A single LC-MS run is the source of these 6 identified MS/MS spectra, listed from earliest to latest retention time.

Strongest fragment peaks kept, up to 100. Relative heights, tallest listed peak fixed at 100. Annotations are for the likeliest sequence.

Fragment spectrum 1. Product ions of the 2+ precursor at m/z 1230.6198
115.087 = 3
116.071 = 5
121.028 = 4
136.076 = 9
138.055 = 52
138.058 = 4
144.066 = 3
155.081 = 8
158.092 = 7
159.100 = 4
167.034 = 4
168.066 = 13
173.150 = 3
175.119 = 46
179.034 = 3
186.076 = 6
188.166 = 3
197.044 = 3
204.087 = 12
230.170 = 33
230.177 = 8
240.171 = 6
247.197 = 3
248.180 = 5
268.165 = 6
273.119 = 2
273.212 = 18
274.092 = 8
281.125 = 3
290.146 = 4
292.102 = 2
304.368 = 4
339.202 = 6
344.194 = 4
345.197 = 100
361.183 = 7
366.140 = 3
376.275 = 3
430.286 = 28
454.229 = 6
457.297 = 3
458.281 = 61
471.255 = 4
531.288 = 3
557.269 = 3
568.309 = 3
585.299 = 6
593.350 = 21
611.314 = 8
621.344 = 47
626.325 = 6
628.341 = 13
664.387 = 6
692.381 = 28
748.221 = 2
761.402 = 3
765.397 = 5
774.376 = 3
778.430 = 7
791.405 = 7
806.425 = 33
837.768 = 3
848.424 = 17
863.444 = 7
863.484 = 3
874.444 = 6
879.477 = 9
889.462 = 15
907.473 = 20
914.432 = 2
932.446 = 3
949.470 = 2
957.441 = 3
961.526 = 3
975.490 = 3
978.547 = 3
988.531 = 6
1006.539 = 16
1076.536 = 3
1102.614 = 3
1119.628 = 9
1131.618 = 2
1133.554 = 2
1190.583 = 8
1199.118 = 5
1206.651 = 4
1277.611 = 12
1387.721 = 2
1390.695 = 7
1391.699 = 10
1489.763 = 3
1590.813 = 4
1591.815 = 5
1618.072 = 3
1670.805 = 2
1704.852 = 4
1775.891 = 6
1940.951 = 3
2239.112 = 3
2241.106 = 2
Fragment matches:
175.119  y1 +R
290.146  y2 +D
361.183  y3 +A
531.288  y5 +GI
628.341  y6 +P
791.405  y7 +Y
345.197  b1 +[+229.1629]-D
458.281  b2 +L
621.344  b3 +Y
692.381  b4 +A
806.425  b5 +N
907.473  b6 +T
1006.539  b7 +V
1119.628  b8 +L
1206.651  b9 +S
158.092  y1-NH3
273.119  y2-NH3
611.314  y6-NH3
774.376  y7-NH3
874.444  y8-CH4SO
975.490  y9-CH4SO
1076.536  y10-CH4SO
1133.554  y11-CH4SO
1190.583  y12-CH4SO
1277.611  y13-CH4SO
1390.695  y14-CH4SO
1489.763  y15-CH4SO
1590.813  y16-CH4SO
1704.852  y17-CH4SO
1775.891  y18-CH4SO
889.462  b6-H2O
988.531  b7-H2O
430.286  a2
593.350  a3
664.387  a4
778.430  a5
879.477  a6
978.547  a7
155.081  internal-PG
268.165  internal-PGI
339.202  internal-PGIA
454.229  internal-PGIAD
136.076  immonium Y
230.170  tag ion
1391.699  y14-CH4SO+i
1591.815  y16-CH4SO+i
Candidates, best first:
1. [+229.1629]-DLYANTVLSGGTTM[+15.9949]YPGIADR [high]
Theoretical neutral mass: 2459.2205 Da | Bond coverage: 15 of 20

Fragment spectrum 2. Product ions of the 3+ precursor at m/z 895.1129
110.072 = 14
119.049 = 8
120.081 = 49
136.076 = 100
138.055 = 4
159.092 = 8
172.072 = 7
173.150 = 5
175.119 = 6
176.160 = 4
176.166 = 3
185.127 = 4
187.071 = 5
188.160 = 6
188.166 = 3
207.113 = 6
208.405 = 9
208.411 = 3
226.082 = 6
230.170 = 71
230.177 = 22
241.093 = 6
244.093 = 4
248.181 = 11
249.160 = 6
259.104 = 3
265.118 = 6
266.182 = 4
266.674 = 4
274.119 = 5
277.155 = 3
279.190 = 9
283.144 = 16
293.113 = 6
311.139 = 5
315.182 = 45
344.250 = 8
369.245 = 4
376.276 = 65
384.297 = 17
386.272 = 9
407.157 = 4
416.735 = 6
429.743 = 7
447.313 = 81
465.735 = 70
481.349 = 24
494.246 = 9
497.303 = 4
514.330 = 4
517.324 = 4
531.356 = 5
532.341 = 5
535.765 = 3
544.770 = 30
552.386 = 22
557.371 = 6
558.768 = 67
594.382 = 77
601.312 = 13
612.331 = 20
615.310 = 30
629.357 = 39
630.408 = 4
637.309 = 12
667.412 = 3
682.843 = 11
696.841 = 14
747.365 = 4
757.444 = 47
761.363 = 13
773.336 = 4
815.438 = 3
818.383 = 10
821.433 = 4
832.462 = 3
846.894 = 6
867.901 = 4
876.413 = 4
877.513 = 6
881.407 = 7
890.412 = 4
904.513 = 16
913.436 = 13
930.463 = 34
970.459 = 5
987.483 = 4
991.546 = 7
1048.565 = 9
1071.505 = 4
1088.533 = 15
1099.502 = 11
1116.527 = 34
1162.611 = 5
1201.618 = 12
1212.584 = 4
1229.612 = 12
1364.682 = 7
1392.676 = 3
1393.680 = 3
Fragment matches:
376.276  y1 +K[+229.1629]
447.313  y2 +A
594.382  y3 +F
757.444  y4 +Y
904.513  y5 +F
991.546  y6 +S
1048.565  y7 +G
1162.611  y8 +N
386.272  b1 +[+229.1629]-R
514.330  b2 +Q
629.357  b3 +D
315.182  b3^2
815.438  b4 +W
930.463  b5 +D
465.735  b5^2
987.483  b6 +G
494.246  b6^2
1116.527  b7 +E
558.768  b7^2
1229.612  b8 +L
615.310  b8^2
1392.676  b9 +Y
696.841  b9^2
761.363  b10^2 +E
818.383  b11^2 +N
846.894  b12^2 +G
890.412  b13^2 +S
497.303  b2-NH3
612.331  b3-NH3
913.436  b5-NH3
970.459  b6-NH3
1099.502  b7-NH3
1212.584  b8-NH3
881.407  b13-H2O^2
1088.533  a7
1201.618  a8
1364.682  a9
172.072  internal-NG
187.071  internal-GE
241.093  internal-NGS-H2O
244.093  internal-QD
249.160  internal-LY-CO
259.104  internal-NGS
265.118  internal-YE-CO
277.155  internal-LY
283.144  internal-FY-CO
293.113  internal-YE
311.139  internal-FY
407.157  internal-YEN
120.081  immonium F
136.076  immonium Y
159.092  immonium W
230.170  tag ion
1393.680  b9+i
Candidates, best first:
1. [+229.1629]-RQDWDGELYENGSFYFAK[+229.1629] [high]
Theoretical neutral mass: 2682.3120 Da | Bond coverage: 17 of 17

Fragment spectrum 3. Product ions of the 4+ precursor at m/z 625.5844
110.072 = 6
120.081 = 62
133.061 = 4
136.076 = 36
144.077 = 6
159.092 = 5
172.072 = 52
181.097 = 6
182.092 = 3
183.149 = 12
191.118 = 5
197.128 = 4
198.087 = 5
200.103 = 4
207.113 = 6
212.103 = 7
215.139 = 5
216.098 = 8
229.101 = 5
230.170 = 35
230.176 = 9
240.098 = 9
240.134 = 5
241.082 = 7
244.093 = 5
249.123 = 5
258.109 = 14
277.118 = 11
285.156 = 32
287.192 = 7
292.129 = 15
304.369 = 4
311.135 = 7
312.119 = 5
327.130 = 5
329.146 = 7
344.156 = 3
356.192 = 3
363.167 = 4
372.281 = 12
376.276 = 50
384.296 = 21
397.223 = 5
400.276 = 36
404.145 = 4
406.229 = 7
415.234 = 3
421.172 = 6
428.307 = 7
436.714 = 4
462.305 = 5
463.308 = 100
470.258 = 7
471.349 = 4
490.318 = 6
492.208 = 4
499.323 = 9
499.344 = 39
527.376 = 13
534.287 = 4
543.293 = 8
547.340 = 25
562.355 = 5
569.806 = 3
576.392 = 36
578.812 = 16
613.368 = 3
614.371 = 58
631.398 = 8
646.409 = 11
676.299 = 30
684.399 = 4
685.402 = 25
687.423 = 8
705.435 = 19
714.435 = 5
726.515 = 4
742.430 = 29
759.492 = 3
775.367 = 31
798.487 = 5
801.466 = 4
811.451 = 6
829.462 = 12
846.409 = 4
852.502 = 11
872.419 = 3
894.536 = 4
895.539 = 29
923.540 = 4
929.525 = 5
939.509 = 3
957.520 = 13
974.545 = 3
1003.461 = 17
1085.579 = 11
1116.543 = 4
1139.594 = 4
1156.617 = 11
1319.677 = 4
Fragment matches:
376.276  y1 +K[+229.1629]
463.308  y2 +S
576.392  y3 +I
705.435  y4 +E
852.502  y5 +F
923.540  y6 +A
287.192  b1 +[+229.1629]-G
400.276  b2 +I
499.344  b3 +V
614.371  b4 +D
742.430  b5 +Q
829.462  b6 +S
957.520  b7 +Q
1085.579  b8 +Q
1156.617  b9 +A
1319.677  b10 +Y
687.423  y4-H2O
811.451  b6-H2O
939.509  b7-H2O
1139.594  b9-NH3
372.281  a2
471.349  a3
714.435  a5
801.466  a6
929.525  a7
198.087  internal-QS-H2O
200.103  internal-QA
216.098  internal-QS
240.098  internal-QE-H2O
244.093  internal-DQ
249.123  internal-FE-CO
258.109  internal-QE
277.118  internal-FE
292.129  internal-YQ
311.135  internal-QEA-H2O
329.146  internal-QEA
344.156  internal-QSQ
363.167  internal-QAY
421.172  internal-YQE
492.208  internal-AYQE
120.081  immonium F
136.076  immonium Y
230.170  tag ion
Candidates, best first:
1. [+229.1629]-GIVDQSQQAYQEAFEISK[+229.1629] [high]
Theoretical neutral mass: 2498.3059 Da | Bond coverage: 16 of 17

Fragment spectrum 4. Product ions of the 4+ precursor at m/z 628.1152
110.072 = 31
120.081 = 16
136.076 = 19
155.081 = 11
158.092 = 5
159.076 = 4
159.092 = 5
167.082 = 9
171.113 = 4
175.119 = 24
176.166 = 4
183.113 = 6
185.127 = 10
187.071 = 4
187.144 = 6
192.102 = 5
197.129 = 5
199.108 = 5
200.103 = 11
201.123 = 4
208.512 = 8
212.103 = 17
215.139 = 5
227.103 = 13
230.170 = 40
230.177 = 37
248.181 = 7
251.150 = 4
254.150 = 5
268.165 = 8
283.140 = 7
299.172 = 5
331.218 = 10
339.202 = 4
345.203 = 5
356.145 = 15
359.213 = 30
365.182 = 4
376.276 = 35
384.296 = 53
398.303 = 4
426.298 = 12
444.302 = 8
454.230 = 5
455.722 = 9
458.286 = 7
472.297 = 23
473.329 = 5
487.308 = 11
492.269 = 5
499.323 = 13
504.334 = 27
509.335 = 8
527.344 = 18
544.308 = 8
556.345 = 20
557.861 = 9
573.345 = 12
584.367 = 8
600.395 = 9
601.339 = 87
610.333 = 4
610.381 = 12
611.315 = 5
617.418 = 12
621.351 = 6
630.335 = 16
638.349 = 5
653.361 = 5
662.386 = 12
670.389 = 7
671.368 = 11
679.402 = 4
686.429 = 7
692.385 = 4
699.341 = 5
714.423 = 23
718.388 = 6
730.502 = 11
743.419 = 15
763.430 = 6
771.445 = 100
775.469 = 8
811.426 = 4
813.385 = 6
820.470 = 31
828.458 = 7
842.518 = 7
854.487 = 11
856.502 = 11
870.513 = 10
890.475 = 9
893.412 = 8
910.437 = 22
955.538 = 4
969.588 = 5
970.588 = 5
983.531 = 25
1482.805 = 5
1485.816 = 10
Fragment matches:
376.276  y1 +K[+229.1629]
504.334  y2 +Q
617.418  y3 +L
730.502  y4 +I
557.861  y7^2 +RLD
679.402  y9^2 +QD
820.470  y12^2 +PNA
359.213  b1 +[+229.1629]-E
472.297  b2 +I
601.339  b3 +E
714.423  b4 +I
771.445  b5 +G
870.513  b6 +V
890.475  b14^2
487.308  y2-NH3
600.395  y3-NH3
763.430  y11-NH3^2
331.218  a1
444.302  a2
573.345  a3
686.429  a4
842.518  a6
254.150  internal-GVP
283.140  internal-PNA
230.170  tag ion
Candidates, best first:
1. [+229.1629]-EIEIGVPNAQDRLDILQK[+229.1629] [high]
Theoretical neutral mass: 2508.4317 Da | Bond coverage: 12 of 17

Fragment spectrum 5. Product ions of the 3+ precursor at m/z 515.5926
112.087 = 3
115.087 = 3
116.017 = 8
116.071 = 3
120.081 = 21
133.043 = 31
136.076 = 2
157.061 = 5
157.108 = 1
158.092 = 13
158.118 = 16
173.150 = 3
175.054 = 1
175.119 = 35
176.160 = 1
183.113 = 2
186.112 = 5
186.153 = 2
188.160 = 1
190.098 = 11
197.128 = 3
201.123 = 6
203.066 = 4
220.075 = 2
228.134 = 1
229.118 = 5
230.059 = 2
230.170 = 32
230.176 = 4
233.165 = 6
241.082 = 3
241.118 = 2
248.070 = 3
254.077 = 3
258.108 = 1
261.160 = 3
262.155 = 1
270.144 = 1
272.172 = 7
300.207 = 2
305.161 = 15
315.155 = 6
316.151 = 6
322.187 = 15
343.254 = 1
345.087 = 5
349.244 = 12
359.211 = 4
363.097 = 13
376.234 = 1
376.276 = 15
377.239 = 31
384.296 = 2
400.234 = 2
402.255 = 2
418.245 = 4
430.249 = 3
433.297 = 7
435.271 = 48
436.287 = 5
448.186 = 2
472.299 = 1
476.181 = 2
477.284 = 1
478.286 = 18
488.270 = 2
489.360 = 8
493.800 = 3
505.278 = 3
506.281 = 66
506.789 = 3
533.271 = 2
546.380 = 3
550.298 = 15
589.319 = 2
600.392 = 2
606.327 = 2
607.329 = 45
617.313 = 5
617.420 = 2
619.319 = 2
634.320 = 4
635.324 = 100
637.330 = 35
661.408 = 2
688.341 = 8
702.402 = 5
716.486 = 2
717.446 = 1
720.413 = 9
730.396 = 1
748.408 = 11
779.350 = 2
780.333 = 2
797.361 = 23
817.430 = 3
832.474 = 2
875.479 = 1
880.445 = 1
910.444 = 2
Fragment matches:
175.119  y1 +R
322.187  y2 +F
435.271  y3 +L
550.298  y4 +D
637.330  y5 +S
797.361  y6 +C[+57.0215]
910.444  y7 +L
377.239  b1 +[+229.1629]-F
506.281  b2 +E
635.324  b3 +E
748.408  b4 +L
157.108  y1-H2O
158.092  y1-NH3
305.161  y2-NH3
418.245  y3-NH3
533.271  y4-NH3
619.319  y5-H2O
779.350  y6-H2O
780.333  y6-NH3
488.270  b2-H2O
617.313  b3-H2O
730.396  b4-H2O
349.244  a1
478.286  a2
607.329  a3
720.413  a4
201.123  internal-DL-CO
203.066  internal-SD
220.075  internal-C[+57.0215]S-CO
229.118  internal-DL
230.059  internal-C[+57.0215]S-H2O
233.165  internal-LF-CO
248.070  internal-C[+57.0215]S
261.160  internal-LF
316.151  internal-SDL
345.087  internal-C[+57.0215]SD-H2O
363.097  internal-C[+57.0215]SD
476.181  internal-LC[+57.0215]SD
112.087  immonium R-NH3
120.081  immonium F
133.043  immonium C(cam)
230.170  tag ion
Candidates, best first:
1. [+229.1629]-FEELC[+57.0215]SDLFR [high]
Theoretical neutral mass: 1543.7544 Da | Bond coverage: 9 of 9

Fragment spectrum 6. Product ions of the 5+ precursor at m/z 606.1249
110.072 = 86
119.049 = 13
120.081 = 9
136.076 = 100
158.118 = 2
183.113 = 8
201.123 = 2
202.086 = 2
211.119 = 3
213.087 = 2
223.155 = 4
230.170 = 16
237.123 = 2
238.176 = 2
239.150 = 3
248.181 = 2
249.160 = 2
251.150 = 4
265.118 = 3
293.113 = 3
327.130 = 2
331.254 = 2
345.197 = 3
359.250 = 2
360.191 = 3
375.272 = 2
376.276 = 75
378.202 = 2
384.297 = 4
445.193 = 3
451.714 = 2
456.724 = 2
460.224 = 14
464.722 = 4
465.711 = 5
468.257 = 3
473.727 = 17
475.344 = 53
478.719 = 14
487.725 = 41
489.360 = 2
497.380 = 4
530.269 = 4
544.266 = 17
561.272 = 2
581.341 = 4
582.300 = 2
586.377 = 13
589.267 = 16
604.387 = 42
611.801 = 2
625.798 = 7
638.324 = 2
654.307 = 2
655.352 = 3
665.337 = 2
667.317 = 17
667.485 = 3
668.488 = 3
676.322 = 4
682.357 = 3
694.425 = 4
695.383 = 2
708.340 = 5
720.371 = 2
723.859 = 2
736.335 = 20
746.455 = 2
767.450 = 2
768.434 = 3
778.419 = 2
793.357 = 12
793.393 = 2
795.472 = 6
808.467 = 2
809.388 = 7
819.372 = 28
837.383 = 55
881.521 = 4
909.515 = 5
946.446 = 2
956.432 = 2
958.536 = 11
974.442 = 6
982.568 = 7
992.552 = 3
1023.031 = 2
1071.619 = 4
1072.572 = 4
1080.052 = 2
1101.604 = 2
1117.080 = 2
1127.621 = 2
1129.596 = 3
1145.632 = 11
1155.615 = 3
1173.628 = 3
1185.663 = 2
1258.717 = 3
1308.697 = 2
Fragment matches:
376.276  y1 +K[+229.1629]
475.344  y2 +V
238.176  y2^2
604.387  y3 +E
767.450  y4 +Y
345.197  b1 +[+229.1629]-D
460.224  b2 +D
589.267  b3 +E
736.335  b4 +F
837.383  b5 +T
974.442  b6 +H
487.725  b6^2
544.266  b7^2 +L
625.798  b8^2 +Y
676.322  b9^2 +T
1023.031  b15^2
682.357  b15^3
1080.052  b16^2 +N
720.371  b16^3
359.250  y1-NH3
586.377  y3-H2O
819.372  b5-H2O
956.432  b6-H2O
478.719  b6-H2O^2
667.317  b9-H2O^2
723.859  b10-H2O^2
561.272  a3
708.340  a4
809.388  a5
946.446  a6
213.087  internal-PD
223.155  internal-HL-CO
237.123  internal-YT-CO
251.150  internal-HL
265.118  internal-YT
293.113  internal-YE
327.130  internal-PDN
360.191  internal-LYT-H2O
378.202  internal-LYT
468.257  internal-VRPD
110.072  immonium H
120.081  immonium F
136.076  immonium Y
230.170  tag ion
Candidates, best first:
1. [+229.1629]-DDEFTHLYTLIVRPDNTYEVK[+229.1629] [high]
Theoretical neutral mass: 3025.5802 Da | Bond coverage: 15 of 20

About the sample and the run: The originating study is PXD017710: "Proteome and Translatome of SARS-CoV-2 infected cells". Sample: Homo sapiens. Recorded for this sample: run type: fraction series; material: cells; fraction: 4. Proteins were subjected to digestion with trypsin. The instrument was Q Exactive HF, and the fragmentation method was HCD.